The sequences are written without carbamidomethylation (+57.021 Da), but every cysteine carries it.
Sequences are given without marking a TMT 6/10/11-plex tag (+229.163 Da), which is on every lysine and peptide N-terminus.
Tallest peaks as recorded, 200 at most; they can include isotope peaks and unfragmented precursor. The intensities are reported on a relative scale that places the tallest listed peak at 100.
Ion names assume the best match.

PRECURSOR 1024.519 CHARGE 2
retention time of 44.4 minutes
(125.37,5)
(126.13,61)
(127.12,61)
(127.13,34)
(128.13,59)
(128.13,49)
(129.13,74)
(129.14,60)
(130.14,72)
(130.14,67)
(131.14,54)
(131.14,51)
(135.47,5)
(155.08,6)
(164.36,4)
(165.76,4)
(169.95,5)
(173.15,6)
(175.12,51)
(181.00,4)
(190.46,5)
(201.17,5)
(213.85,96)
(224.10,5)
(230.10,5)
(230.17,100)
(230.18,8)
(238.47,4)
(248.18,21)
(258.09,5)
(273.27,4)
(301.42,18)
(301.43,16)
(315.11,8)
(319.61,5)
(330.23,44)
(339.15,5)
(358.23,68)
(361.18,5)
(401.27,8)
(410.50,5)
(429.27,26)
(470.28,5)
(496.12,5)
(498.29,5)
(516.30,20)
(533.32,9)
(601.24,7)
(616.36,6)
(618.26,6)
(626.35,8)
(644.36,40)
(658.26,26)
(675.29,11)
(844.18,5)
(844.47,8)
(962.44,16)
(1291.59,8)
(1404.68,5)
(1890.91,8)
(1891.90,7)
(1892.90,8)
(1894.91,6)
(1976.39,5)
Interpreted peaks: 175.12: y1 +R, 361.18: y3 +GE, 618.26: y5 +PC, 675.29: y6 +G, 962.44: y9 +STV, 1291.59: y12 +SLE, 1404.68: y13 +L, 358.23: b1 +Q, 429.27: b2 +A, 516.30: b3 +S, 644.36: b4 +Q, 844.47: b6 +LS, 601.24: y5-NH3, 658.26: y6-NH3, 498.29: b3-H2O, 626.35: b4-H2O, 330.23: a1, 401.27: a2, 616.36: a4, 155.08: internal GP, 230.10: internal PC-CO, 258.09: internal PC, 315.11: internal GPC, 230.17: intact tag, 126.13: reporter, 127.12: reporter, 127.13: reporter, 128.13: reporter, 128.13: reporter, 129.13: reporter, 129.14: reporter, 130.14: reporter, 130.14: reporter, 131.14: reporter, 131.14: reporter
Best match: QASQLSLESTVGPCGER, probability 99%
Modified residues: only the fixed ones | Chemical formula: C81[13C]4H143N24[15N]O31S | Calculated monoisotopic mass: 2047.0207 Da | Matched intensity: 80% | Backbone bonds with an ion: 11 of 16 | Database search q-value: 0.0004 | Protein: Regulating synaptic membrane exocytosis protein 4 (Rims4, P60191) | Position in protein: 252-268 | Species: Mus musculus | Observed mass: 2047.023 Da | Residues whose order the peaks leave open: L7-E8, S9-V11, P13-C14, G15-E16

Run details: The origin of the sample is Mus musculus. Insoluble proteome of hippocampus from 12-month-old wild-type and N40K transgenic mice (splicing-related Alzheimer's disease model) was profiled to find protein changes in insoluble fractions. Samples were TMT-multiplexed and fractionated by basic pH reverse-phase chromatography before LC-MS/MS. The sample: run type: fraction series; material: hippocampus; time: 12 months of age; extract: RIPA-insoluble fraction (8 M urea, 2% SDS); tmt mix: wild type and N40K transgenic; fraction: 34. Peptides were produced with trypsin as the protease. Data were collected with HCD fragmentation on Q Exactive HF.